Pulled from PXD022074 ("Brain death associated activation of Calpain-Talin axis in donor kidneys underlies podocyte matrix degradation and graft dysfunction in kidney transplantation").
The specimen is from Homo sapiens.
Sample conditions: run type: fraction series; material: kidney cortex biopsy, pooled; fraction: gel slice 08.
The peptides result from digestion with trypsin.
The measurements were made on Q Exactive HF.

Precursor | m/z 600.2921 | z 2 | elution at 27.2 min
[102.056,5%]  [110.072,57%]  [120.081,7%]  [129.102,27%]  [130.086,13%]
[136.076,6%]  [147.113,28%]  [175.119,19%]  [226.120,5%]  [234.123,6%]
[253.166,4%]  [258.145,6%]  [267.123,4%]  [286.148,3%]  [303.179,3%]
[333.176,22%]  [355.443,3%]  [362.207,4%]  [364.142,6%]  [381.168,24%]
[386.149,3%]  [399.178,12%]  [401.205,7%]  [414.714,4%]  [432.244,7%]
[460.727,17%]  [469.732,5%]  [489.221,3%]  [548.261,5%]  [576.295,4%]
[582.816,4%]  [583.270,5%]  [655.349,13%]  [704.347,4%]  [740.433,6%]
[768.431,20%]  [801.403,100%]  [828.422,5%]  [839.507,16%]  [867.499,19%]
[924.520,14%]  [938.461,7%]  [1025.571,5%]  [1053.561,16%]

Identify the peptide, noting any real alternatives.
NFHPQC(cam)LQR
Confidence in the match: 99%
Next best: none close

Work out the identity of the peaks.
| m/z | ion |
|---|---|
| 110.072 | immonium H |
| 120.081 | immonium F |
| 175.119 | y1 |
| 226.120 | internal-PQ |
| 234.123 | a2 |
| 286.148 | y2-NH3 |
| 303.179 | y2 |
| 381.168 | b3-H2O |
| 386.149 | internal-PQC(cam) |
| 399.178 | b3 |
| 401.205 | y6^2 |
| 469.732 | y7^2 |
| 576.295 | y4 |
| 704.347 | y5 |
| 801.403 | y6 |
| 938.461 | y7 |
Further peaks fit a co-eluting peptide: LREQQLVGEK, 2+, precursor 600.34. Ions: y1 147.113, y3 333.176, y4 432.244, b5 655.349, b6 768.431, b7 867.499, b8 924.520